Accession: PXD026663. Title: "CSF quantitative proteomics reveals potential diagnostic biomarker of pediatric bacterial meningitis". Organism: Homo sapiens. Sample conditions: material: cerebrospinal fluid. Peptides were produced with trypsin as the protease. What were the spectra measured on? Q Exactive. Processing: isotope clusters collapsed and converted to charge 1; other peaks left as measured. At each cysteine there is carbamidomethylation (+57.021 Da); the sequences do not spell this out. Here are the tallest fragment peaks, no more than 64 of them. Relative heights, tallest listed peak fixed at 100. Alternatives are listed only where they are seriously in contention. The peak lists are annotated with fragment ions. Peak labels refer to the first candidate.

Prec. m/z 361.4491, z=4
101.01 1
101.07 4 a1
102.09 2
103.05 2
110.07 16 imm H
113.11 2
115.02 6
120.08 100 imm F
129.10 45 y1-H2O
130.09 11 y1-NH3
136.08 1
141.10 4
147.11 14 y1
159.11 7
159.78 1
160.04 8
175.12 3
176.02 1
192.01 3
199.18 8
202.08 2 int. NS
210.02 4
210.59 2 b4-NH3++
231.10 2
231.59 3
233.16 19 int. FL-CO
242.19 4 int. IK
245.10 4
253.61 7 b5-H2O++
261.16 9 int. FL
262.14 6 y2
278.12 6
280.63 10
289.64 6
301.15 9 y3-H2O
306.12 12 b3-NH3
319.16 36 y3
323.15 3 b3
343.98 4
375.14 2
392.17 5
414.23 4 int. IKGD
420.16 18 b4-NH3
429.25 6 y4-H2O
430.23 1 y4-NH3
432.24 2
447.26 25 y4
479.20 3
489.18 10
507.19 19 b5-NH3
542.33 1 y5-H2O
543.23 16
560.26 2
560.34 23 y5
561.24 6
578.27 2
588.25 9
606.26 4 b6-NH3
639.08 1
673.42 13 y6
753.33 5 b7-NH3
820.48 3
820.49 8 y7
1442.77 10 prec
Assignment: QGHNSVFLIKGDK
Posterior probability: 0.99
Modifications: none
Error: -0.3 ppm
Matched intensity: 75%
Backbone bonds with an ion: 8 of 12
Protein match: Hemopexin (HPX, P02790)
Residues: 103-115